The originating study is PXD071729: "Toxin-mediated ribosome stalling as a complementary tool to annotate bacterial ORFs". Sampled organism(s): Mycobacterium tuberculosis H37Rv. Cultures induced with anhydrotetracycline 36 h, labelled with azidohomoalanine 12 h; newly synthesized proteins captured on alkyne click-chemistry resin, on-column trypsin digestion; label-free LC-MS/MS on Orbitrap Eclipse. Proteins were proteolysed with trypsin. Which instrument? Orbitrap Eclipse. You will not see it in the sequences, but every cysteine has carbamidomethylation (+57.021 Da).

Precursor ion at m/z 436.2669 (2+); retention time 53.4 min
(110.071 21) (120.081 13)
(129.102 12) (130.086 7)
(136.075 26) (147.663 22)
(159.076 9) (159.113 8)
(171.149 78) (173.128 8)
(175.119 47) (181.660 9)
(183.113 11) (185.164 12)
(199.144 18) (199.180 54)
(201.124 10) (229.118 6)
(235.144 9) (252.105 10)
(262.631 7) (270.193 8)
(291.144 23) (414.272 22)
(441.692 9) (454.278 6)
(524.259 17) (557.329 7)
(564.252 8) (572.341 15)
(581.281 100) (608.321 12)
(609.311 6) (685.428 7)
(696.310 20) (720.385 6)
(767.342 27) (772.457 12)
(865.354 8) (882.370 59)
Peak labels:
| m/z | ion |
|---|---|
| 414.272 | y4 |
| 572.341 | y6 |
| 129.102 | y1-H2O |
| 772.457 | y8 |
| 159.113 | a2 |
| 130.086 | y1-NH3 |
| 685.428 | y7 |
Putative peptide: VSLSAPAVK - 0.90
Bonds covered: 4 of 8
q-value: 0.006
Taxon: Mycobacterium tuberculosis
Precursor neutral mass: 870.519 Da
Order not fixed by the main ion series: S4-A5, P6-K9